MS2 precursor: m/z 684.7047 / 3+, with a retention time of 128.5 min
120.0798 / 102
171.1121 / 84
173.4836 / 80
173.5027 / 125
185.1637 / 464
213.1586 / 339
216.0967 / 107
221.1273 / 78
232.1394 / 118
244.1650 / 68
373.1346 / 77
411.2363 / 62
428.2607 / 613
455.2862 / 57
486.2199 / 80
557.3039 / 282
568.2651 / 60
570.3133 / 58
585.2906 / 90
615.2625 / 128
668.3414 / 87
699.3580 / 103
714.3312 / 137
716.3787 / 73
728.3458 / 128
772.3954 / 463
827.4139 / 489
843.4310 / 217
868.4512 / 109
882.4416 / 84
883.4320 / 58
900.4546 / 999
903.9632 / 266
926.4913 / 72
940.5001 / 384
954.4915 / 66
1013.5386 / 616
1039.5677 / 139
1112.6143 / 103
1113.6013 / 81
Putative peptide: VIIEDEQLVLGASQEPVGR
How sure: 0.99
Chemical formula: C89H150N24O31; Monoisotopic mass: 2051.0899 Da; Precursor error: +1.2 ppm; From protein: Twinfilin-2 (Twf2, Q9Z0P5); Organism: Mus musculus; Observed mass: 2051.092 Da; Stretches of unproven order: V1-I2, I3-E4, S13-Q14, P16-V17, G18-R19
Interpreted peaks: 171.1121 LG internal, 185.1637 a2, 213.1586 b2, 216.0967 SQ internal, 232.1394 y2, 373.1346 DEQ internal, 411.2363 y4-NH3, 428.2607 y4, 455.2862 b4, 486.2199 DEQL internal, 557.3039 y5, 570.3133 b5, 668.3414 y6-NH3, 699.3580 b6, 772.3954 y7, 827.4139 b7, 843.4310 y8, 882.4416 y9-H2O, 883.4320 y9-NH3, 900.4546 y9, 940.5001 b8, 1013.5386 y10, 1039.5677 b9, 1112.6143 y11

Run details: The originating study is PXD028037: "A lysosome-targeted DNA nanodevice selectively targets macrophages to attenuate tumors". Source organism: Mus musculus. Protein cleavage by trypsin. Spectra from Orbitrap Fusion Lumos, fragmentation method HCD.